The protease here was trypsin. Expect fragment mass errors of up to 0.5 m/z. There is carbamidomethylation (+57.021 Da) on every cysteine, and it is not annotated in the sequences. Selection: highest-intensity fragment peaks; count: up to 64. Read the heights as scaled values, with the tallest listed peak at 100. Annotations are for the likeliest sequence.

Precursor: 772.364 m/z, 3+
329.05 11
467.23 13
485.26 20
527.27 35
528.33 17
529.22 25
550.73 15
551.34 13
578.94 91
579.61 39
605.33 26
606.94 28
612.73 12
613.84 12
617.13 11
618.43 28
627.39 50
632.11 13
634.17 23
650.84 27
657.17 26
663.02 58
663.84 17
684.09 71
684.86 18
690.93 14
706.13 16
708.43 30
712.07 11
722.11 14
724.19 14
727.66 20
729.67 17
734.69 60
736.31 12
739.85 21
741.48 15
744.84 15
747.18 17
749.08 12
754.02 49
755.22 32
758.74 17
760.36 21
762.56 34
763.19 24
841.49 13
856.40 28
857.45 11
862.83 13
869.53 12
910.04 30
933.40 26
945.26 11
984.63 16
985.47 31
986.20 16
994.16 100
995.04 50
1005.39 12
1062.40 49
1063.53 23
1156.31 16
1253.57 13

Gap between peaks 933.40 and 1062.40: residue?
Peak-to-peak difference 129.00; matches glutamate (E), residue mass 129.04.

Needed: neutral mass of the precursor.
It is 2314.070 Da, since (m/z − 1.00728) × 3 gives that value.

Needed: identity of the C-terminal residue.
Arginine [R].

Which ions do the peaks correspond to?
605.33,y5
856.40,y8 +GGH
578.94,y11^2 +TAQ
1253.57,y12 +P
627.39,y12^2
727.66,y14^2 +AE
841.49,y16^2 +EV
910.04,y17^2 +H
994.16,y19^2 +PA
663.02,y19^3
734.69,y22^3 +SGA
329.05,b4
634.17,b7 +PAH
763.19,b8 +E
933.40,b10 +VA
467.23,b10^2
1062.40,b11 +E
758.74,b16^2
857.45,y8 M+1
1063.53,b11 M+1

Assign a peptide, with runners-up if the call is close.
[+42.0106]-ASGAPAHEVAEPTAQGGHTQSNR
Confidence: confident, 99%

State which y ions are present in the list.
y5, y8, y11, y12, y14, y16, y17, y19 and y22.